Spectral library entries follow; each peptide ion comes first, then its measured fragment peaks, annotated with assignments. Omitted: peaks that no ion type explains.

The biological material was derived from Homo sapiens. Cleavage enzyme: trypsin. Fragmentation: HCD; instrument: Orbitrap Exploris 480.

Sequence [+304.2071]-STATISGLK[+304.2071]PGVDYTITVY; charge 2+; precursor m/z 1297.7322
[305.214,22] = cleaved tag
[369.176,12] = int(PGVD)
[392.246,15] = b1
[493.292,10] = b2
[532.239,6] = int(PGVDY)
[564.330,17] = b3
[633.287,8] = int(PGVDYT)
[665.378,30] = b4
[690.446,12] = int(SGLK[+304.2071])
[725.450,5] = b9-H2O 2+
[734.454,100] = b9 2+
[760.451,13] = b5-H2O
[778.461,31] = b5
[811.491,12] = b11 2+
[861.024,26] = b12 2+
[865.493,24] = b6
[904.503,5] = b7-H2O
[918.538,72] = b13 2+
[922.515,19] = b7
[1000.069,36] = b14 2+
[1007.603,7] = a8
[1035.599,34] = b8
[1041.588,23] = b15-H2O 2+
[1050.593,60] = b15 2+
[1098.130,17] = b16-H2O 2+
[1107.136,36] = b16 2+
[1127.557,10] = y10
[1148.654,45] = b17-H2O 2+
[1157.657,23] = b17 2+
[1198.185,11] = b18-H2O 2+
[1439.906,8] = a9
[1467.900,46] = b9
[1559.865,7] = y11
Estimated probability: 0.99

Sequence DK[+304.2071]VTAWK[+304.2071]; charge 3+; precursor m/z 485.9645
[145.097,15] = int(TA-CO)
[155.081,5] = int(TA-H2O)
[159.091,46] = immonium W
[173.092,9] = int(TA)
[173.128,5] = int(VT-CO)
[183.113,11] = int(VT-H2O)
[201.123,5] = int(VT)
[305.214,36] = cleaved tag
[310.689,23] = y2-NH3 2+
[365.725,6] = b4-H2O 2+
[451.319,82] = y1
[520.341,5] = a2
[548.335,100] = b2
[619.410,9] = a3
[637.398,49] = y2
[647.403,31] = b3
[708.436,23] = y3
[748.451,7] = b4
[809.483,7] = y4
[819.487,5] = b5
Estimated probability: 0.98